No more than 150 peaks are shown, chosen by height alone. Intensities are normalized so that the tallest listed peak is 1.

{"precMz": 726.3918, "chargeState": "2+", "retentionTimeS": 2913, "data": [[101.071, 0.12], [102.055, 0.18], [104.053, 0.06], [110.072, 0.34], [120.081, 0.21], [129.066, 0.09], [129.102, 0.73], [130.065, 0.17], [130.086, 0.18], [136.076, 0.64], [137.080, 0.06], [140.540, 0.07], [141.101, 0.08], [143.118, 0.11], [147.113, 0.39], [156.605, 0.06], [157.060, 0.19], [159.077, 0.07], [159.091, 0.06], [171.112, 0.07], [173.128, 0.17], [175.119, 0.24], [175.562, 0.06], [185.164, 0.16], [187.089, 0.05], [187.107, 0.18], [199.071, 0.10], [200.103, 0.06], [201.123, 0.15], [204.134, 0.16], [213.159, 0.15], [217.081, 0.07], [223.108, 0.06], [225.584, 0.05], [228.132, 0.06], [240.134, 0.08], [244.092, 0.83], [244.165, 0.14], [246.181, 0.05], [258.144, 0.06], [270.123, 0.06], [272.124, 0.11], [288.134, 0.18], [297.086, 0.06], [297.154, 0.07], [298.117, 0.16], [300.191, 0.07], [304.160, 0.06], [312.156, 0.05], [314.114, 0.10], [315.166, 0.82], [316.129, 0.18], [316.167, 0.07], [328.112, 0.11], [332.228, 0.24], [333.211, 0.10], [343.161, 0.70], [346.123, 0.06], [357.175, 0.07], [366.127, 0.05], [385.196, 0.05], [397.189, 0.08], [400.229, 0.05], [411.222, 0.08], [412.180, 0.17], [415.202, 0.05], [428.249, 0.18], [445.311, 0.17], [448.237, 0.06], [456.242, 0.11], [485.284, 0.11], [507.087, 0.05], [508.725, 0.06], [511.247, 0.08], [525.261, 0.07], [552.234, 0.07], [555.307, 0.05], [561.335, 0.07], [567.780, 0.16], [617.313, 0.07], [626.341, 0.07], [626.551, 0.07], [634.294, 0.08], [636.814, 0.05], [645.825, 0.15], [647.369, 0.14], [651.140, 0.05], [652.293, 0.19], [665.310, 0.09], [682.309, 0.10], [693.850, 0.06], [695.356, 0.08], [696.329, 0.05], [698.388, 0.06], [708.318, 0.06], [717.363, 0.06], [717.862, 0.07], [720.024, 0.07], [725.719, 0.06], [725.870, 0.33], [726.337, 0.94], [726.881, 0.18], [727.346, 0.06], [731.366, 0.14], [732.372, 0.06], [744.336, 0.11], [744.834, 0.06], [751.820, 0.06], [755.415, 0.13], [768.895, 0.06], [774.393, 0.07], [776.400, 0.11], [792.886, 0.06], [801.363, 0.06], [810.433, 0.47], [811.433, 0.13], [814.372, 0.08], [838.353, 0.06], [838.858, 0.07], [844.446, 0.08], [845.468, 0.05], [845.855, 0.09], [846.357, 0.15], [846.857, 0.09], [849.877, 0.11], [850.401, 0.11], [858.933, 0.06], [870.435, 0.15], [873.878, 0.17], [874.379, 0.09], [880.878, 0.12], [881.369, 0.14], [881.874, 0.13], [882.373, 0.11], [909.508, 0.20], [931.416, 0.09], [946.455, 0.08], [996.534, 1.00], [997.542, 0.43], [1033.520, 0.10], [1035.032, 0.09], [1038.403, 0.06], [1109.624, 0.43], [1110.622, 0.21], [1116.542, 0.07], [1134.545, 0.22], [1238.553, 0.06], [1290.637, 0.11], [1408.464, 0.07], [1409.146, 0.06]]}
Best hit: AGDVISVYSDIKGK
Confidence: very strong
Molecular formula: C64H106N16O22
Calculated mass: 1450.7668 Da
Bonds covered: 11 of 13
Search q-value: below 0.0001
Protein: tRNA (cytosine(72)-C(5))-methyltransferase NSUN6 (NSUN6, Q8TEA1)
Precursor neutral mass: 1450.769 Da
Stretches of unproven order: A1-G2, S9-D10
Fragment assignments: 147.113 = y1 | 204.134 = y2 | 332.228 = y3 | 445.311 = y4 | 647.369 = y6 | 810.433 = y7 | 909.508 = y8 | 996.534 = y9 | 1109.624 = y10 | 555.307 = y10^2+ | 129.066 = b2 | 244.092 = b3 | 343.161 = b4 | 456.242 = b5 | 129.102 = y1-H2O | 130.086 = y1-NH3 | 187.107 = y2-NH3 | 525.261 = b6-H2O | 101.071 = a2 | 315.166 = a4 | 428.249 = a5 | 272.124 = int GDV | 300.191 = int VIS | 366.127 = int YSD | 136.076 = immonium Y | 137.080 = immonium Y iso1 | 316.167 = a4 iso1 | 811.433 = y7 iso1 | 997.542 = y9 iso1 | 1110.622 = y10 iso1

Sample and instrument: Source organism: Homo sapiens. Sample details: strain: HEK293; material: cell lysate; extract: GFP-Trap affinity pull-down. Protease for the digest: trypsin. Spectra were recorded on Q Exactive HF-X using HCD fragmentation.